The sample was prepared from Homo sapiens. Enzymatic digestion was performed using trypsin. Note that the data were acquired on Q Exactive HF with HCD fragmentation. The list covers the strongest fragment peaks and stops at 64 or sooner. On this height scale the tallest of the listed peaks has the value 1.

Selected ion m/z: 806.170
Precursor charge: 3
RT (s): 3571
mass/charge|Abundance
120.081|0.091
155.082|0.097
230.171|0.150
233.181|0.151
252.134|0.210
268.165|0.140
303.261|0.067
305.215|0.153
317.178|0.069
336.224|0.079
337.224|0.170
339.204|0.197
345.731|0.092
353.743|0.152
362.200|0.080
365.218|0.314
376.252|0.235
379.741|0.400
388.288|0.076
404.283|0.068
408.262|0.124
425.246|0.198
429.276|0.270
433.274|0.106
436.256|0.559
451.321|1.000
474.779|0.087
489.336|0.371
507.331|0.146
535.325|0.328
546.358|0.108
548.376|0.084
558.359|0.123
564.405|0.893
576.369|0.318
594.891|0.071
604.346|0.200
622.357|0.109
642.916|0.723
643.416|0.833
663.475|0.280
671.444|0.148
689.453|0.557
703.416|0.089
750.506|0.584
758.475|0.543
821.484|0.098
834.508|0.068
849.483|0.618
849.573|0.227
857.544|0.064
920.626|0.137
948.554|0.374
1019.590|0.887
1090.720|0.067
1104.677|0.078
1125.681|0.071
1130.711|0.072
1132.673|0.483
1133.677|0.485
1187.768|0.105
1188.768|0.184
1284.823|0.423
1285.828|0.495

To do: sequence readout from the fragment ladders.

Precursor: m/z 806.170; charge: 3+; neutral mass: 2415.488 Da.

y-ion series, C-terminus onward, starting at 19.018 (water plus a proton):
y1 451.321: +432.303 = K(+304.21)
y2 564.405: +113.084 = L/I
y3 663.475: +99.070 = V
y4 750.506: +87.031 = S
y5 849.573: +99.067 = V
y? 1090.720: +241.147 = maybe L/I + Q; order not shown
y? 1187.768: +97.048 = P
y? 1284.823: +97.055 = P
From the last y ion up to MH+: 1131.67 = a gap of unknown composition

Reading from the N-terminal end, the b series starts at a proton (1.007):
b1 376.252: +375.245 = A with the terminal +304.21
b2 489.336: +113.084 = L/I
b3 576.369: +87.033 = S
b4 689.453: +113.084 = L/I
b5 849.483: +160.030 = C(+57.02)
b6 948.554: +99.071 = V
b7 1019.590: +71.036 = A
b8 1132.673: +113.083 = L/I

From these steps alone: [TMTpro]-ALSLC[Carbamidomethyl]VALPP<241.147>VSVLK[TMTpro]. Each L may be isoleucine.

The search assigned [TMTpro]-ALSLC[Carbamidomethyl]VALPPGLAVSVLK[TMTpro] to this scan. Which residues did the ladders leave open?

241.147 Da is GLA, whose residues add up to 241.143.
Peptide mass: 2415.478 Da (calculated).

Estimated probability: 0.99
Matched peaks: 155.082 [int PG] | 252.134 [int PPG] | 268.165 [int PGL] | 305.215 [whole tag] | 339.204 [int PGLA] | 365.218 [int LPPG] | 376.252 [b1] | 436.256 [int PPGLA] | 451.321 [y1] | 489.336 [b2] | 535.325 [int PPGLAV] | 548.376 [a3] | 558.359 [b3-H2O] | 564.405 [y2] | 576.369 [b3] | 642.916 [y10^2] | 643.416 [y10^2+i] | 663.475 [y3] | 671.444 [b4-H2O] | 689.453 [b4] | 750.506 [y4] | 821.484 [a5] | 849.483 [b5] | 849.573 [y5] | 948.554 [b6] | 1019.590 [b7] | 1090.720 [y8] | 1104.677 [a8] | 1132.673 [b8] | 1133.677 [b8+i] | 1187.768 [y9] | 1284.823 [y10] | 1285.828 [y10+i]